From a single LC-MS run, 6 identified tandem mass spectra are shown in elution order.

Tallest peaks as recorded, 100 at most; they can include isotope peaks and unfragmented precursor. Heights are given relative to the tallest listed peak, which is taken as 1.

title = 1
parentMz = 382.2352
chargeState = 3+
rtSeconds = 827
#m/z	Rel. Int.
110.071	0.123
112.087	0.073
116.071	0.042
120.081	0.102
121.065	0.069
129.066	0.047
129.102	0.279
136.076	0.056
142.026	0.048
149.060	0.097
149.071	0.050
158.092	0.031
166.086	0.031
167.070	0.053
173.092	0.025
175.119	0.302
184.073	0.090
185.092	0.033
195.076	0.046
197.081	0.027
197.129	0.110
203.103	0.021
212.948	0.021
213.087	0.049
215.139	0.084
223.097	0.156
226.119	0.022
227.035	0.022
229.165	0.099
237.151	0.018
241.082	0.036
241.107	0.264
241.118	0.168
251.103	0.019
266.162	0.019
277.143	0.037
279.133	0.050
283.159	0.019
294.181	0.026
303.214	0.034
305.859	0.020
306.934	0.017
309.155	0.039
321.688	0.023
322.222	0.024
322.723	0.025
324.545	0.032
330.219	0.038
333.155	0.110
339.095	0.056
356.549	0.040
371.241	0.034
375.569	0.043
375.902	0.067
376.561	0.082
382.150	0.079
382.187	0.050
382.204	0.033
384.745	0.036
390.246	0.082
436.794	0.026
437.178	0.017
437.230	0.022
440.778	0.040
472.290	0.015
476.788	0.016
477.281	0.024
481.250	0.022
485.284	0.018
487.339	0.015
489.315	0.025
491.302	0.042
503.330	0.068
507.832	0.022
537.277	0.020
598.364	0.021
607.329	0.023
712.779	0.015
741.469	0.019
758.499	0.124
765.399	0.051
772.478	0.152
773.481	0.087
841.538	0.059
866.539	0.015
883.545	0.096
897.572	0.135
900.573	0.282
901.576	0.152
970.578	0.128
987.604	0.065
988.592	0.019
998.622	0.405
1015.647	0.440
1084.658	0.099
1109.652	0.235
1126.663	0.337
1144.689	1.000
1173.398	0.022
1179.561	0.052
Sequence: ETRVRLSKR
Est. probability: 99%
Modifications: none
Backbone bonds with an ion: 7 of 8
Protein match: RNA polymerase II-associated factor 1 homolog (PAF1, Q8N7H5)
Residues: 327-335
Neutral mass: 1143.684 Da
Peak annotations:
ion	m/z
R-NH3 immonium	112.087
y1-NH3	158.092
y1	175.119
a2	203.103
b2-H2O	213.087
y2	303.214
b5(2+)	321.688
y5(2+)	330.219
y6-NH3(2+)	371.241
precursor-NH3(3+)	376.561
y3	390.246
b8-H2O(2+)	476.788
b8-NH3(2+)	477.281
y4	503.330
y6-NH3	741.469
y6	758.499
y7-NH3	897.572
b8	970.578
y8-NH3	998.622
y8	1015.647
precursor	1144.689

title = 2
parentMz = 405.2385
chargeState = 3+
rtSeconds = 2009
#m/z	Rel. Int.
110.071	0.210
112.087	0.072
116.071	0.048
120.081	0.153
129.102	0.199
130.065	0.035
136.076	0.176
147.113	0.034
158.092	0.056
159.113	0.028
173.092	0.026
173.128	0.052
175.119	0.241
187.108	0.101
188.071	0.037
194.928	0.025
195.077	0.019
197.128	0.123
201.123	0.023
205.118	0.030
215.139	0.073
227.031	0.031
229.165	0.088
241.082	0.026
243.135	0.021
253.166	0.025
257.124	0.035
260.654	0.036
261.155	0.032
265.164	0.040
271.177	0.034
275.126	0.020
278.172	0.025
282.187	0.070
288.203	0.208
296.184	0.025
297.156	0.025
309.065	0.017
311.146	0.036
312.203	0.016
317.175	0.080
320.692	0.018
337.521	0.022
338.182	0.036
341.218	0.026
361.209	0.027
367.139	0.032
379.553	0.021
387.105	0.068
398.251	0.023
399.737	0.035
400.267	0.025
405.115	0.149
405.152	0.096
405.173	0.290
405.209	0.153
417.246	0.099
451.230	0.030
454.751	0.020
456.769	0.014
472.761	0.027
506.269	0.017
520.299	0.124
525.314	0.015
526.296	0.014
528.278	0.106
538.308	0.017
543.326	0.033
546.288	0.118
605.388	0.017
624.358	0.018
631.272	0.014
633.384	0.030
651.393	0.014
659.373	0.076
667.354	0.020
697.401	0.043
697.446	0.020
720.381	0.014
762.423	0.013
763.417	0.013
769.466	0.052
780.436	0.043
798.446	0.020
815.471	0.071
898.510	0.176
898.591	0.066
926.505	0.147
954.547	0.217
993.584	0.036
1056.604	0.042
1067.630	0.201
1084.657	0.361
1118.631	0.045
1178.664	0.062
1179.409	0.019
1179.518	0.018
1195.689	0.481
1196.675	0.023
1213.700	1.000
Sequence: ELRRLEELR
Est. probability: 99%
Modifications: none
Backbone bonds with an ion: 8 of 8
Protein match: Paraspeckle component 1 (PSPC1, Q8WXF1)
Residues: 330-338
Neutral mass: 1212.694 Da
Peak annotations:
ion	m/z
R-NH3 immonium	112.087
y1-NH3	158.092
y1	175.119
a2	215.139
b2	243.135
y2-NH3	271.177
b4(2+)	278.172
y2	288.203
y3	417.246
b7-H2O(2+)	454.751
b8(2+)	520.299
y4-H2O	528.278
b4-NH3	538.308
y4	546.288
b5-NH3	651.393
y5	659.373
b6-NH3	780.436
y6-NH3	798.446
y6	815.471
a7	898.510
b7	926.505
y7-NH3	954.547
y8-NH3	1067.630
y8	1084.657
precursor	1213.700

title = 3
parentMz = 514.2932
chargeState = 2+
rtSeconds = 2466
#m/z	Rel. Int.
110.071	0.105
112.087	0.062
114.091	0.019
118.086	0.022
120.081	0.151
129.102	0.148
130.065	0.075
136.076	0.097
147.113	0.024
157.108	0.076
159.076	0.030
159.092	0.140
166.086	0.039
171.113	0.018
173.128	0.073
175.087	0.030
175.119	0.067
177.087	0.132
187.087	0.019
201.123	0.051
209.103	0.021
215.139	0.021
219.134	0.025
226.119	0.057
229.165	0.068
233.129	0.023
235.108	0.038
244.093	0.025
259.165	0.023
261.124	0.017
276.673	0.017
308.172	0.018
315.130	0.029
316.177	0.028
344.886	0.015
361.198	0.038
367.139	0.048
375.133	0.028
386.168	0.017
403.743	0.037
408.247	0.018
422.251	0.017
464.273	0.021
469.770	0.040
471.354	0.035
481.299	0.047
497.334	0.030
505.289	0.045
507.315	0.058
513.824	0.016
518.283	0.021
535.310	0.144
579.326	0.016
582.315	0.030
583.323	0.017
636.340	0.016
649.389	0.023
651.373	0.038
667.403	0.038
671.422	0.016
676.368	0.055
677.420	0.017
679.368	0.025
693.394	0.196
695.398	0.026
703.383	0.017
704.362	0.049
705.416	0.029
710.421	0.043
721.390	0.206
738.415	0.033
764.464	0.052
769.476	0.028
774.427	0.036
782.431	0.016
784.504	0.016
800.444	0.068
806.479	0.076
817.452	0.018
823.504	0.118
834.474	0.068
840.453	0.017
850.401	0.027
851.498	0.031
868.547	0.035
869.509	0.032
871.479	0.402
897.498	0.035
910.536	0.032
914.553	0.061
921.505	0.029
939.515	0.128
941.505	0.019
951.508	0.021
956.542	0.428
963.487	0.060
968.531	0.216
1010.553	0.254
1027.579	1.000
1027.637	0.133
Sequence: RAPPNLGFR
Est. probability: 90%
Modifications: none
Backbone bonds with an ion: 5 of 8
Protein match: Polycystin-1-like protein 1 (PKD1L1, Q8TDX9)
Residues: 303-311
Neutral mass: 1026.572 Da
Peak annotations:
ion	m/z
R-NH3 immonium	112.087
F immonium	120.081
y1-H2O	157.108
y1	175.119
b3-NH3	308.172
y3-H2O	361.198
b4	422.251
precursor-H2O(2+)	505.289
b5-H2O	518.283
y6	703.383
y7	800.444
y8	871.479
precursor	1027.579

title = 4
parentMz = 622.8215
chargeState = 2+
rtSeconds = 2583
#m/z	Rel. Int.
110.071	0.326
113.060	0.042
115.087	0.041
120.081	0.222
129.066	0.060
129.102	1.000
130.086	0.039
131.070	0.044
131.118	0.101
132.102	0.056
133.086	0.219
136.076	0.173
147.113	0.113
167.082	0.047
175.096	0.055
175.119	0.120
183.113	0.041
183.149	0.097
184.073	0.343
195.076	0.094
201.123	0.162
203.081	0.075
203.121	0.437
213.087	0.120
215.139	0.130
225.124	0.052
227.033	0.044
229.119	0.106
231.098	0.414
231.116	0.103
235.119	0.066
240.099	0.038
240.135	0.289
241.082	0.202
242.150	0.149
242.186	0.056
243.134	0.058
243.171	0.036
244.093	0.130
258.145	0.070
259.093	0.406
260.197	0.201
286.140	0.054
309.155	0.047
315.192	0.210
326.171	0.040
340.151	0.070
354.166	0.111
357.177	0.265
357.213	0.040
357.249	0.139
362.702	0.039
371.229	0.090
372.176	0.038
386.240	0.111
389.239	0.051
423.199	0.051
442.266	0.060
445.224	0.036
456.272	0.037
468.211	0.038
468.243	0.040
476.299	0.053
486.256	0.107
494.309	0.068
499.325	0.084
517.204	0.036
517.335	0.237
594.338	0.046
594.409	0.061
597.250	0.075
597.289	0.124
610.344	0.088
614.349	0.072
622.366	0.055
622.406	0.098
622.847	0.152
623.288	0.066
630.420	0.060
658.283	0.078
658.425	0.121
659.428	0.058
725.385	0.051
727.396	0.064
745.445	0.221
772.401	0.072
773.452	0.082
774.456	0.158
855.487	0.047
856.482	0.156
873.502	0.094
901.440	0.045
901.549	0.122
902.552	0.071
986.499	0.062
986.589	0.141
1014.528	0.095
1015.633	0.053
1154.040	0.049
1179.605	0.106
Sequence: MVLEYDHPLK
Est. probability: 99%
Modifications: none
Backbone bonds with an ion: 7 of 9
Protein match: Nck-associated protein 1-like (NCKAP1L, P55160)
Residues: 179-188
Neutral mass: 1243.628 Da
Peak annotations:
ion	m/z
H immonium	110.071
y1-H2O	129.102
y1-NH3	130.086
Y immonium	136.076
y1	147.113
a2	203.121
b2	231.116
y2-H2O	242.186
y2-NH3	243.171
y2	260.197
y3	357.249
y4-H2O	476.299
y4	494.309
y6	772.401
y7	901.440
y8	1014.528
Probable co-eluting peptide: EELQDIKEKI, 2+, precursor 622.84. Ions: y1 132.102, b2 259.093, b3 372.176, y3 389.239, y4 517.335, y5 630.420, y6 745.445, y7 873.502, y8 986.589

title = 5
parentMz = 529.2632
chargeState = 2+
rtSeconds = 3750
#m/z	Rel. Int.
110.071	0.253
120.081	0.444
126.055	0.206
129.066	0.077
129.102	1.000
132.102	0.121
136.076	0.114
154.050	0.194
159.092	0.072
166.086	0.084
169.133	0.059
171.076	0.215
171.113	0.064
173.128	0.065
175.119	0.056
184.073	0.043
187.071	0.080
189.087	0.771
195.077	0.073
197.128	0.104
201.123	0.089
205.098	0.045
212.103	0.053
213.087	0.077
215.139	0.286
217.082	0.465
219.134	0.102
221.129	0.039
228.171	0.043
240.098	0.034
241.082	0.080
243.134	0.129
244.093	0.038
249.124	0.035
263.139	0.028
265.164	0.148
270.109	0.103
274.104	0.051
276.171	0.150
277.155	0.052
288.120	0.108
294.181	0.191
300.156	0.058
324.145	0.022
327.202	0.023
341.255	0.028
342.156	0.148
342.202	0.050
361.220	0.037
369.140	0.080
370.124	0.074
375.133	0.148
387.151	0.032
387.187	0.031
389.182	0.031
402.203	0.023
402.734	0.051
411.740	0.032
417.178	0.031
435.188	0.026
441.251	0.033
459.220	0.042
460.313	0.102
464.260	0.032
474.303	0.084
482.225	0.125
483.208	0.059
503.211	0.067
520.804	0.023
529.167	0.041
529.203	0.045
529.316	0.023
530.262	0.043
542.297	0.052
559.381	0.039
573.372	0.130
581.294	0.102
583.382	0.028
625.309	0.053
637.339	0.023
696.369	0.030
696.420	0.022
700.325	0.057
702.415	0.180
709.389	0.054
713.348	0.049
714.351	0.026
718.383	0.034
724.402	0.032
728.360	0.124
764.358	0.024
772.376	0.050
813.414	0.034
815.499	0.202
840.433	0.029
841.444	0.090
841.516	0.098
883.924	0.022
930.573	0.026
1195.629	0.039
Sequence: SELGETFKF
Est. probability: 99%
Modifications: none
Backbone bonds with an ion: 7 of 8
Protein match: Deubiquitinase DESI2 (DESI2, Q9BSY9)
Residues: 61-69
Neutral mass: 1056.512 Da
Peak annotations:
ion	m/z
F immonium	120.081
y1	166.086
a2	189.087
b2	217.082
y4-NH3(2+)	263.139
GET-H2O internal	270.109
y2-H2O	276.171
y2-NH3	277.155
GET internal	288.120
y2	294.181
ELG internal	300.156
b4	387.187
GETF internal	435.188
y3	441.251
y4	542.297
y6	728.360
y7	841.444

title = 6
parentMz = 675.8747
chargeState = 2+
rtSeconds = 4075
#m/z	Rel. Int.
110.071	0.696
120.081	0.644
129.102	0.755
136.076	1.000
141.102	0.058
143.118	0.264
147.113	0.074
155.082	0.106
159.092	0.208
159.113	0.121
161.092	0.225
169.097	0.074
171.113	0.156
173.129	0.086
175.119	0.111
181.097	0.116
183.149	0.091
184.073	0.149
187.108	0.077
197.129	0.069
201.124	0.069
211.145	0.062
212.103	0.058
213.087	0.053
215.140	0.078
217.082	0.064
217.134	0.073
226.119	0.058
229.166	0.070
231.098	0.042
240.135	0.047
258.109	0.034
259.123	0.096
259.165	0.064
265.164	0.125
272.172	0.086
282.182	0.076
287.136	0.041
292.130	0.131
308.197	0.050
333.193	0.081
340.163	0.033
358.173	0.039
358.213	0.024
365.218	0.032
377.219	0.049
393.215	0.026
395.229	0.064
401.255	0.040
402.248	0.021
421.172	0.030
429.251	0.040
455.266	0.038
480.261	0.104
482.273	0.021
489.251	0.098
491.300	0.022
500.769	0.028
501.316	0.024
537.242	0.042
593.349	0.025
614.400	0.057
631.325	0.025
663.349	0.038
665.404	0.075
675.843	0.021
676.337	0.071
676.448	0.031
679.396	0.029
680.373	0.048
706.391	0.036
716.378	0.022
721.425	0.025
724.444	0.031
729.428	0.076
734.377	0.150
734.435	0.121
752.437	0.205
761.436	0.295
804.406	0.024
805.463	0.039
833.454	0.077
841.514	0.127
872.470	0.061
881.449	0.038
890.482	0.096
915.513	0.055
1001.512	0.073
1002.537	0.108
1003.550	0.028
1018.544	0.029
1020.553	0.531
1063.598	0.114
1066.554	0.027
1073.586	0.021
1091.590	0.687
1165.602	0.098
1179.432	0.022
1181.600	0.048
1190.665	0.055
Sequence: FPLPPLSPGGGAVAA
Est. probability: 99%
Modifications: none
Backbone bonds with an ion: 7 of 14
Protein match: SWI/SNF-related matrix-associated actin-dependent regulator of chromatin subfamily D member 2 (SMARCD2, Q92925)
Residues: 9-23
Neutral mass: 1349.735 Da
Peak annotations:
ion	m/z
F immonium	120.081
y2	161.092
PGG internal	212.103
a2	217.134
PLP internal	308.197
PGGGA internal	340.163
b3	358.213
PPLS internal	395.229
b4	455.266
b6	665.404
a7	724.444
b7	752.437
b11-H2O	1002.537
b11	1020.553
a12	1063.598
b12-H2O	1073.586
b12	1091.590
b13	1190.665

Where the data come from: Species of origin: Homo sapiens. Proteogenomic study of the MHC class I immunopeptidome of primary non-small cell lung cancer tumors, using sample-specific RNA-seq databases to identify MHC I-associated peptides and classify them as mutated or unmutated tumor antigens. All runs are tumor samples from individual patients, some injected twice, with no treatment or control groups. Frozen tumor tissue homogenized in CHAPS lysis buffer; MHC I complexes immunoprecipitated with W6/32 antibody beads, acid-eluted, peptides desalted on C18 stage tips; label-free nanoLC-MS/MS (C18, positive mode) on Q Exactive HF or Orbitrap Exploris 480. Digestion enzyme: none used.